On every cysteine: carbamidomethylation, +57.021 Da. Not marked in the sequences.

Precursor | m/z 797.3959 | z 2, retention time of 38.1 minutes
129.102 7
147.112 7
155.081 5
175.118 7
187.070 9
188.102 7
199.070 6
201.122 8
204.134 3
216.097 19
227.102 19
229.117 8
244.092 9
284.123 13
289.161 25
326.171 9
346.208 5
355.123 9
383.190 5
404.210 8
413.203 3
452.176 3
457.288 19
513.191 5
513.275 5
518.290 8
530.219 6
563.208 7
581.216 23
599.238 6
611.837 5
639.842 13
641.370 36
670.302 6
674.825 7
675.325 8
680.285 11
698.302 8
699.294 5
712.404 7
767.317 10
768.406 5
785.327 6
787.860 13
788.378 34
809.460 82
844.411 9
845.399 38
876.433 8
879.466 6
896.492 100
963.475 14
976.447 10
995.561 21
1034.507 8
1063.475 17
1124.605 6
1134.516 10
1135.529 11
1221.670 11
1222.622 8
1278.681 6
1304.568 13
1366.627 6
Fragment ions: y1 +K 147.112 | y4 +PGR 457.288 | y6 +PS 641.370 | y7 +A 712.404 | y8 +P 809.460 | y9 +S 896.492 | y10 +V 995.561 | y11 +E 1124.605 | y12 +P 1221.670 | y13 +G 1278.681 | y13²⁺ 639.842 | b2 +EG 187.070 | b7 698.302 | b8 +S 785.327 | y1-H2O 129.102 | y9-NH3 879.466 | b4-H2O 355.123 | b5-H2O 452.176 | b6-H2O 581.216 | b7-H2O 680.285 | b8-H2O 767.317 | a7 670.302 | internal-GP 155.081 | internal-EV-CO 201.122 | internal-PE 227.102 | internal-EV 229.117 | internal-GEG 244.092 | internal-EGP 284.123 | internal-PEV 326.171 | internal-GPEV 383.190 | internal-PEVS 413.203
Candidate: EGEGPEVSPAPSPGRK
Reliability: 99%
Modified residues: none
Elemental formula: C67H108N20O25
Monoisotopic mass: 1592.7794 Da
Precursor error: -1.4 ppm
Cleavages seen: 11 of 15
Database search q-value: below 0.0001
Taxon: Mus musculus
Neutral mass: 1592.777 Da
Residues whose order the peaks leave open: E1-G2, P11-S12, P13-R15

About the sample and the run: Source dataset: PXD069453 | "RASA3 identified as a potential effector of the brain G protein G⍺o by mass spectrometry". Material from Mus musculus was analysed. Recorded for this sample: material: whole brain lysate immunoprecipitate; treatment: anti-Gαo IP, GTPγS; dose: 100 µM nucleotide; extract: gel plug in-gel tryptic digest. The digestion used trypsin. The spectra were recorded on Q Exactive Plus.